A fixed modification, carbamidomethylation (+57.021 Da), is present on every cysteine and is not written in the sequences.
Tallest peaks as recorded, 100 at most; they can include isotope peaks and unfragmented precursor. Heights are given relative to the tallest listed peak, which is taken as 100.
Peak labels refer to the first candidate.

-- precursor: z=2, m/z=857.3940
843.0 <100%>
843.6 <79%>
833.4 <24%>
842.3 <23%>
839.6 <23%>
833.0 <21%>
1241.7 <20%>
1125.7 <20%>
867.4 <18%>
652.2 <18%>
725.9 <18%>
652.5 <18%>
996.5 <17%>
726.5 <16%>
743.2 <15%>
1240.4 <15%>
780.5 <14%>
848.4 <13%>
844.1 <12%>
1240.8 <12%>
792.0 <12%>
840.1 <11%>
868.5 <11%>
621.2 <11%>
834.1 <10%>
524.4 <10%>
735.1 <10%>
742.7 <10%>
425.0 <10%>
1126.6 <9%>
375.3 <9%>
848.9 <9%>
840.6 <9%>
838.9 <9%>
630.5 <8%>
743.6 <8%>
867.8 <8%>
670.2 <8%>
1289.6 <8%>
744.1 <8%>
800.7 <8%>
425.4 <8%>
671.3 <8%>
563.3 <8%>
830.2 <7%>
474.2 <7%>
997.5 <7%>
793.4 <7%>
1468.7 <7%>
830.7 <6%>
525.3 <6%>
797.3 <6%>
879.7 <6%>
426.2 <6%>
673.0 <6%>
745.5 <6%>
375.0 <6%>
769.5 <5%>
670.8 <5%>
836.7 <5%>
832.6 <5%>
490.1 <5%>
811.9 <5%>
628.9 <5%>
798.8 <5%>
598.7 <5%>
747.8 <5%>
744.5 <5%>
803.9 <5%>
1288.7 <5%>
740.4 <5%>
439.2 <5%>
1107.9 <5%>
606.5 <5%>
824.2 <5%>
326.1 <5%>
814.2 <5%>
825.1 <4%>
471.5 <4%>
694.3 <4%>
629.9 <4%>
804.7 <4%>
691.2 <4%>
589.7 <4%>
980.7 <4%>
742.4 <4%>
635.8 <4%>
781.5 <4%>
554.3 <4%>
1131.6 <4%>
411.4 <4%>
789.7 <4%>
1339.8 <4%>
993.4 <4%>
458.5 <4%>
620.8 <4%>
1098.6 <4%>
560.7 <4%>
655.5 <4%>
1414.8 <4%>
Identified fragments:
* 425.4 = y3+ +SYR
* 524.4 = y4+ +V
* 652.2 = y5+ +Q
* 780.5 = y6+ +K
* 867.4 = y7+ +S
* 996.5 = y8+ +E
* 1125.7 = y9+ +E
* 1240.8 = y10+ +D
* 621.2 = y10++
* 1339.8 = y11+ +V
* 1468.7 = y12+ +E
* 735.1 = y12++
* 792.0 = y13++ +N
* 375.3 = b3+ +MNE
* 474.2 = b4+ +V
* 1289.6 = b11+
* 848.4 = p-H2O++
* 781.5 = y6+ 13C
* 997.5 = y8+ 13C
* 1126.6 = y9+ 13C
Proposed sequence: MNEVDEESKQVSYR - secure
Modified residues: none
Cleavages seen: 11 of 13
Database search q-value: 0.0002
Measured neutral mass: 1712.773 Da
Stretches of unproven order: S12-R14

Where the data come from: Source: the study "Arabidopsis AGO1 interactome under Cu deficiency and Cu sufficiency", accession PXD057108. The analysed material came from Arabidopsis thaliana. The study searches for proteins interacting with ARGONAUTE 1 (AGO1) in Arabidopsis seedlings grown under copper deficiency or copper sufficiency. Twin-Strep-tagged AGO1 complexes from independent transgenic lines were affinity purified and identified by tandem MS, with a TST-GFP line as a control for nonspecific binding. Experimental condition: strain: Col-0; material: seedlings; time: 12 days growth; extract: Strep-Tactin affinity purification of TST-AGO1 complexes. Digestion enzyme: trypsin. Spectra were recorded on Orbitrap Fusion using CID fragmentation. MS2 resolution: low (0.5 m/z tolerance).